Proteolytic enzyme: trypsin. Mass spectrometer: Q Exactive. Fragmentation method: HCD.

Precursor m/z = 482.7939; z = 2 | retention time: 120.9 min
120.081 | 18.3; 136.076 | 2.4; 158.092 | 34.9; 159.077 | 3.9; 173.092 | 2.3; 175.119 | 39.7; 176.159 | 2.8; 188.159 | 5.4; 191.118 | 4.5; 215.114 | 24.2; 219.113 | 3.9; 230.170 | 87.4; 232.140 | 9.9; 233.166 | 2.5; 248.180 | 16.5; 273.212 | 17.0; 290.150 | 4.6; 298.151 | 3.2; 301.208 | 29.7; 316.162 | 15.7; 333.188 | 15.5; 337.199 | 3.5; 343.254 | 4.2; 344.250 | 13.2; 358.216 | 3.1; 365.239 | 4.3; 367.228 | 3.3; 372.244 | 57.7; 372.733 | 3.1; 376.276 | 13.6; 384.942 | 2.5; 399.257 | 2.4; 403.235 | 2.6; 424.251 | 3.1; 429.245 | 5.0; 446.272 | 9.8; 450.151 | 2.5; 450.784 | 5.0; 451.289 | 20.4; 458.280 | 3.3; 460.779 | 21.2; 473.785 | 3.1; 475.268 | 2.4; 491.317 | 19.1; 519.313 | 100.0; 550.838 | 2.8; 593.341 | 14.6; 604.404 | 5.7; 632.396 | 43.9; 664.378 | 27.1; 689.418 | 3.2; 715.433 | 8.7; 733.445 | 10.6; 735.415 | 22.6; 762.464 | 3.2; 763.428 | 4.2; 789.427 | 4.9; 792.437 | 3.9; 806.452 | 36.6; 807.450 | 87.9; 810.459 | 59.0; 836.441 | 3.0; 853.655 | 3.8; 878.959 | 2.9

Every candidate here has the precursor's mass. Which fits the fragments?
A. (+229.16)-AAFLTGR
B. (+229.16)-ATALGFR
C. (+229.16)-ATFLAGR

(+229.16)-AAFLTGR, option A. b and y ions matched to peaks: 11 for A, 3 for B and 5 for C.

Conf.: very high
Peak labels: immonium F (120.081), y1-NH3 (158.092), int. TG (159.077), y1 (175.119), int. AF-CO (191.118), y2-NH3 (215.114), int. AF (219.113), whole tag (230.170), y2 (232.140), a1 (273.212), b1 (301.208), y3-NH3 (316.162), y3 (333.188), a2 (344.250), b2 (372.244), y4-NH3 (429.245), y4 (446.272), parent-H2O++ (473.785), a3 (491.317), b3 (519.313), y5 (593.341), a4 (604.404), b4 (632.396), y6 (664.378), b5-H2O (715.433), b5 (733.445)